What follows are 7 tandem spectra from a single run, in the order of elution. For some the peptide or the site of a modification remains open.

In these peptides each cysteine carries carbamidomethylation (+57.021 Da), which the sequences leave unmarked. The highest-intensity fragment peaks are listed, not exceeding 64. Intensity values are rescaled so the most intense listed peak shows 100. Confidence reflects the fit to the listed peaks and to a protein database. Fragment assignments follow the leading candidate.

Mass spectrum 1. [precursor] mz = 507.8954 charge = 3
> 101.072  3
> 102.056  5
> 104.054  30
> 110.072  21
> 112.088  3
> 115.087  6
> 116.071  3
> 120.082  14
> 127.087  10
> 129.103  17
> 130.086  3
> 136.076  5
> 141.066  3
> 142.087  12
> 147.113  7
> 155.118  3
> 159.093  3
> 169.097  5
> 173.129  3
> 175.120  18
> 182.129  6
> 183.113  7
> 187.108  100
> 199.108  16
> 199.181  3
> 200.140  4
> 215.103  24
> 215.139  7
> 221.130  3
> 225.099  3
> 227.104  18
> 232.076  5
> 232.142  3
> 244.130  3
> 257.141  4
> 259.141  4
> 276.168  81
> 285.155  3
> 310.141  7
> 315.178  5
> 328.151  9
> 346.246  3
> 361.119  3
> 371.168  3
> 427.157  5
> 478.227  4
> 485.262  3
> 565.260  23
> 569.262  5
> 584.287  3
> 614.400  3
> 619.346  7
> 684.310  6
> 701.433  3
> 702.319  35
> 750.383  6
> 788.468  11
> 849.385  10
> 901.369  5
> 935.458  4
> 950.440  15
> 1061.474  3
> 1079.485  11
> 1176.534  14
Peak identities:
175.120 y1 +R
276.168 y2 +T
478.227 y4 +SD
565.260 y5 +S
702.319 y6 +H
849.385 y7 +F
950.440 y8 +T
1079.485 y9 +E
1176.534 y10 +P
215.103 b2 +DV
259.141 y2-NH3
684.310 y6-H2O
1061.474 y9-H2O
187.108 a2
199.108 int PE-CO
225.099 int HS
227.104 int PE
310.141 int PET-H2O
328.151 int PET
427.157 int HSSD
102.056 immonium E
104.054 immonium M
110.072 immonium H
112.088 immonium R-NH3
120.082 immonium F
Candidate: DVMPETFHSSDTR
Probability: 99%
Alternative assignments: none
Matched intensity: 71%
Bond coverage: 10 of 12
From protein: Aminopeptidase (HMPREF9195_01601, A0AA87NSB9)
Precursor neutral mass: 1520.664 Da

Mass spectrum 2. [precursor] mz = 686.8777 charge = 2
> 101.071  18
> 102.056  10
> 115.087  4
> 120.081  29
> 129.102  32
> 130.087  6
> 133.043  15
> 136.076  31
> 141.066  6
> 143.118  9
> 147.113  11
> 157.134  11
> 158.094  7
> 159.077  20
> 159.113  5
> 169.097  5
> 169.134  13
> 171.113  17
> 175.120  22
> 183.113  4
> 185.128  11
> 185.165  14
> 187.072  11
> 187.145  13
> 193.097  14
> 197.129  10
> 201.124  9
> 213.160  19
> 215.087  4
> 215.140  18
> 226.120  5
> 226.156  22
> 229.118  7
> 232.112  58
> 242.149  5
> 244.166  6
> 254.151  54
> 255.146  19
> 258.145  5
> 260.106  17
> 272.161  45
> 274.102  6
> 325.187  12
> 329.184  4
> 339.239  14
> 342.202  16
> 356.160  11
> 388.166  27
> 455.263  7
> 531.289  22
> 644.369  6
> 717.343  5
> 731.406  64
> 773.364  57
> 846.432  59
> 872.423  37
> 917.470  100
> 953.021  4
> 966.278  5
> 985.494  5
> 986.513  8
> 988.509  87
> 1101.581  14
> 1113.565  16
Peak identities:
175.120 y1 +R
531.289 y5
644.369 y6 +L
731.406 y7 +S
846.432 y8 +D
917.470 y9 +A
988.509 y10 +A
171.113 b2 +LG
272.161 b3 +T
1101.581 b12
158.094 y1-NH3
255.146 y2-NH3
254.151 b3-H2O
143.118 a2
244.166 a3
141.066 int GT-H2O
157.134 int LA-CO
159.077 int GT
183.113 int SL-H2O
185.128 int LA
187.072 int AD
187.145 int TL-CO
197.129 int TL-H2O
201.124 int SL
215.140 int TL
274.102 int ADS
Candidate: LGTLAADSLTGTPR
Probability: 99%
Alternative assignments: none
Matched intensity: 53%
Bond coverage: 10 of 13
From protein: LysM domain-containing protein (HMPREF9195_01665, A0AA87NU05)
Precursor neutral mass: 1371.741 Da

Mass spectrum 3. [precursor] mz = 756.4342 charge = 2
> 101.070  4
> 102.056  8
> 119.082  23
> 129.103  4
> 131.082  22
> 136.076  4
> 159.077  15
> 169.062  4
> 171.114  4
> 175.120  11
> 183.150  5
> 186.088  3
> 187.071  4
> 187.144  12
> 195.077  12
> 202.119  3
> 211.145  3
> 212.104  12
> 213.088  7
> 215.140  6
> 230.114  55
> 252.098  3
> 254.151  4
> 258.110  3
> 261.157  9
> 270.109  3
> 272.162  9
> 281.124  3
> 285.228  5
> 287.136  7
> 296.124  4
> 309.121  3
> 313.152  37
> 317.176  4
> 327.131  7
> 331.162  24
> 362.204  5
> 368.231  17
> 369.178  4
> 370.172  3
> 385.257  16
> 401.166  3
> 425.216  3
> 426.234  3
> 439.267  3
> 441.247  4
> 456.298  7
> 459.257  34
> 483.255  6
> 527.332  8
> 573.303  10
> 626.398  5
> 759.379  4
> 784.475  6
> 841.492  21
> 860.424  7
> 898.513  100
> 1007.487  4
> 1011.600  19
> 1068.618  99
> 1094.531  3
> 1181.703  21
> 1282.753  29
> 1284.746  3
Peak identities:
175.120 y1 +R
385.257 y3 +PL
456.298 y4 +A
527.332 y5 +A
626.398 y6 +V
784.475 y8 +GT
841.492 y9 +G
898.513 y10 +G
1011.600 y11 +I
1068.618 y12 +G
1181.703 y13 +I
1282.753 y14 +T
230.114 b2 +TQ
331.162 b3 +T
368.231 y3-NH3
439.267 y4-NH3
441.247 y10-NH3^2
212.104 b2-H2O
213.088 b2-NH3
313.152 b3-H2O
426.234 b4-H2O
483.255 b5-H2O
202.119 a2
131.082 int GT-CO
159.077 int GT
171.114 int IG
183.150 int PL-CO
187.144 int TI-CO
211.145 int PL
215.140 int TI
254.151 int TIG-H2O
272.162 int TIG
101.070 immonium Q
Candidate: TQTIGIGGGTVAAPLR
Probability: 99%
Alternative assignments: none
Matched intensity: 75%
Bond coverage: 12 of 15
From protein: ArgE/DapE family peptidase (HMPREF9195_02074, A0AA87TE75)
Precursor neutral mass: 1510.854 Da

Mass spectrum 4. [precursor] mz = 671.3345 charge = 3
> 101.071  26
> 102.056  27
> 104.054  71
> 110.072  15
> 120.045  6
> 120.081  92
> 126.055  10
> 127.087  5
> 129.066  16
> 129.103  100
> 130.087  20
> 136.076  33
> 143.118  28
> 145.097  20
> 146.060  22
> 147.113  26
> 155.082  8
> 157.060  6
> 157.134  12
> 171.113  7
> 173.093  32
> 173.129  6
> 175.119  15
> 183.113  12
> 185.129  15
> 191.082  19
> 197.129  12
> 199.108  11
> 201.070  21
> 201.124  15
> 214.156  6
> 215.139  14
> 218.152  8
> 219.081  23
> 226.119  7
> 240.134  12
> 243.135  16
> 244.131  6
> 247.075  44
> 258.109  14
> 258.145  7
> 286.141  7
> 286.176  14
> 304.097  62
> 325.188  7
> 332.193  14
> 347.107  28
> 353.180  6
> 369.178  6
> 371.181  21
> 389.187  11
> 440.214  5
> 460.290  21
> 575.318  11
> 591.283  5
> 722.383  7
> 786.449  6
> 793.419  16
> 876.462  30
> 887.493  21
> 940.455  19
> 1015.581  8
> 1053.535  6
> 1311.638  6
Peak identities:
147.113 y1 +K
218.152 y2 +A
332.193 y3 +N
460.290 y4 +K
575.318 y5 +D
722.383 y6 +F
793.419 y7 +A
940.455 y8 +M[+15.9949]
1053.535 y9 +I
247.075 b2 +MD
304.097 b3 +G
129.103 y1-H2O
130.087 y1-NH3
201.124 y2-NH3
353.180 y6-NH3^2
876.462 y8-CH4SO
219.081 a2
286.141 int DGI
286.176 int ITA
389.187 int QIM[+15.9949]
101.071 immonium Q
102.056 immonium E
104.054 immonium M
120.081 immonium F
Candidate: MDGITALEQIM[+15.9949]AFDKNAK
Probability: 99%
Alternative assignments: none
Matched intensity: 56%
Bond coverage: 11 of 17
Precursor neutral mass: 2010.982 Da

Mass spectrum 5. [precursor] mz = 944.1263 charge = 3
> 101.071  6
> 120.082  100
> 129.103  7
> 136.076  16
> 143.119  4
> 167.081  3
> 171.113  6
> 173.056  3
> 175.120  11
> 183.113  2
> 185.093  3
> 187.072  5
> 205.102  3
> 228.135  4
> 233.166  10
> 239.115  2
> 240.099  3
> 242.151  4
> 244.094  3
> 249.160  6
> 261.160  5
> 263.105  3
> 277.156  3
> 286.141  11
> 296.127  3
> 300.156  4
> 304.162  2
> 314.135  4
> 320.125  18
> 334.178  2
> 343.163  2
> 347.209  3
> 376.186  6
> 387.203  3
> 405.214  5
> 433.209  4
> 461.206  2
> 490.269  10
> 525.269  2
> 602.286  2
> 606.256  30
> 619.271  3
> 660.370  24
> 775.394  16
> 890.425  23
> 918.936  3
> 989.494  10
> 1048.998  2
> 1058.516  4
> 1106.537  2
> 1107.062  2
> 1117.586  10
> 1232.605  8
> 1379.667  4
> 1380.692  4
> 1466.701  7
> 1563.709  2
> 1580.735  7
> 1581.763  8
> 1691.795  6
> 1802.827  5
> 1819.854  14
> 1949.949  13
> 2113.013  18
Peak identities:
175.120 y1 +R
304.162 y2 +E
490.269 y4 +SV
660.370 y6 +AV
775.394 y7 +D
890.425 y8 +D
989.494 y9 +V
1117.586 y10 +K
1232.605 y11 +D
1379.667 y12 +F
1466.701 y13 +S
1580.735 y14 +N
918.936 y16^2 +QQ
1949.949 y17 +L
2113.013 y18 +Y
1106.537 y19^2 +V
173.056 b2 +GD
320.125 b3 +F
433.209 b4 +L
619.271 b6 +DA
1563.709 y14-NH3
1691.795 y15-NH3
1819.854 y16-NH3
405.214 a4
143.119 int AV-CO
171.113 int AV
187.072 int DA
233.166 int FL-CO
242.151 int LQ
249.160 int YL-CO
261.160 int FL
263.105 int DF
277.156 int YL
286.141 int DAV
300.156 int LDA
334.178 int AVY
376.186 int DFL
101.071 immonium Q
120.082 immonium F
136.076 immonium Y
Candidate: GDFLDAVYLQQNSFDKVDDAVSVER
Probability: 99%
Alternative assignments: none
Matched intensity: 80%
Bond coverage: 19 of 24
From protein: V-type ATP synthase alpha chain (atpA, A0AA87NS60)
Precursor neutral mass: 2829.357 Da

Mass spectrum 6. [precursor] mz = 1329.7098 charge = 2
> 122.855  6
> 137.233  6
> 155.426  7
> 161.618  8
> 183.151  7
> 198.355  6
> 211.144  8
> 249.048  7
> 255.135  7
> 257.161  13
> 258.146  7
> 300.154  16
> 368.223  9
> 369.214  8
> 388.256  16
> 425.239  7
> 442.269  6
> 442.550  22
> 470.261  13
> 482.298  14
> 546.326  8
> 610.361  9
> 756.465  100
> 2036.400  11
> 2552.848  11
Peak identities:
388.256 y3 +LQK
546.326 y5 +SA
756.465 y7 +PI
300.154 b3 +LGE
470.261 b5 +LG
257.161 y2-H2O
258.146 y2-NH3
442.269 y4-NH3
183.151 int PI-CO
211.144 int PI
369.214 int PISA
482.298 int PISAL
610.361 int PISALQ
Candidate: LGELGLVAEEWGGDTIYVPISALQK
Probability: 60%
Alternative assignments: none
Precursor neutral mass: 2657.405 Da

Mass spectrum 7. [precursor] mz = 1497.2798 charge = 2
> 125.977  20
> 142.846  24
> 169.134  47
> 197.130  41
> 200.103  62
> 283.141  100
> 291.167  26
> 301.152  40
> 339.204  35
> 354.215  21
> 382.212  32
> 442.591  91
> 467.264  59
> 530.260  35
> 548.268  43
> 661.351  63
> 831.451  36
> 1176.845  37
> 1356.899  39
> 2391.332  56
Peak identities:
291.167 y3 +SGK
548.268 y5 +EQ
661.351 y6 +I
831.451 y8 +AV
200.103 b2 +QA
301.152 b3 +T
530.260 y5-H2O
283.141 b3-H2O
382.212 b4-H2O
169.134 int VP-CO
197.130 int VP
339.204 int PVAA
467.264 int PVAAQ
Candidate: QATVPVAAQSLLIQVDDSYYAVIEQSGK
Probability: 60%
Alternative assignments: none
Precursor neutral mass: 2992.545 Da

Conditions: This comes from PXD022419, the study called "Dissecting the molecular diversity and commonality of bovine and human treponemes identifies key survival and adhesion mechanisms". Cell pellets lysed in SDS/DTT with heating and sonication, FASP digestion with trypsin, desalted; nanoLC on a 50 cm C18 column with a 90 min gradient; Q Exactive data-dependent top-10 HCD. Digestion of the proteins employed trypsin. Instrument: Q Exactive.